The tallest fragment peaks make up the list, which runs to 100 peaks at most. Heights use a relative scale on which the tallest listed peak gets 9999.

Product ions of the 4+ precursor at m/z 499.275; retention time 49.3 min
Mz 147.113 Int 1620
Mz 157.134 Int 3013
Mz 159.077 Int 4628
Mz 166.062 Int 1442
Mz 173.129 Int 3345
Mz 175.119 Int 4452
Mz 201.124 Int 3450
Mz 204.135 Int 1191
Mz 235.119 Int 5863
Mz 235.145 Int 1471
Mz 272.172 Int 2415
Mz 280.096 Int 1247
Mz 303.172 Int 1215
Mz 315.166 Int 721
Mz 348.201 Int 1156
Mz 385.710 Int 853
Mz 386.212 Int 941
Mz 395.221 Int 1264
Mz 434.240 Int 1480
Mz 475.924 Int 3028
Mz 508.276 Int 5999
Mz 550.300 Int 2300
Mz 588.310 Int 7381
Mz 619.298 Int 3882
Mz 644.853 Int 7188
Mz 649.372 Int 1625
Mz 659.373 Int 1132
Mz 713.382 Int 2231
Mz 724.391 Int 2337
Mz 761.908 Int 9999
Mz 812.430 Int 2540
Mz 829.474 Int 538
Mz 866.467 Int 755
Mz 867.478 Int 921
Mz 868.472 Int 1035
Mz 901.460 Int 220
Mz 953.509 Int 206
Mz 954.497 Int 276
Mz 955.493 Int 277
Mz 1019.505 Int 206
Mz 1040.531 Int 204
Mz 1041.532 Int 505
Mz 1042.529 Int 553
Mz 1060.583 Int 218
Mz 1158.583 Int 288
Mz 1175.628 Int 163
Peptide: SASLIPHISGLEGGSVSARR 90%
Formula: C84H144N28O28 | Calculated monoisotopic mass: 1993.0705 Da | Intensity explained: 63% | Bonds covered: 7 of 19 | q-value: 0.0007 | Precursor neutral mass: 1993.071 Da
Fragment matches:
b2: 159.077
int(SL-CO): 173.129
y1: 175.119
int(SL): 201.124
int(PH): 235.119
int(IPH): 348.201
y8-H2O 2+: 386.212
y8 2+: 395.221
y14 3+: 475.924
y15 3+: 508.276
y12 2+: 588.310
y13 2+: 644.853
y14 2+: 713.382
y15 2+: 761.908
y12-NH3: 1158.583

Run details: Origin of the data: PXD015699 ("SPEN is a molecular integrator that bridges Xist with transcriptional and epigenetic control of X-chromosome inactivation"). Species: Mus musculus. Sample conditions: material: nuclear extract; extract: GFP-trap immunoprecipitate. Proteins were subjected to digestion with trypsin. Fragment spectra were generated by HCD and measured on Q Exactive HF-X.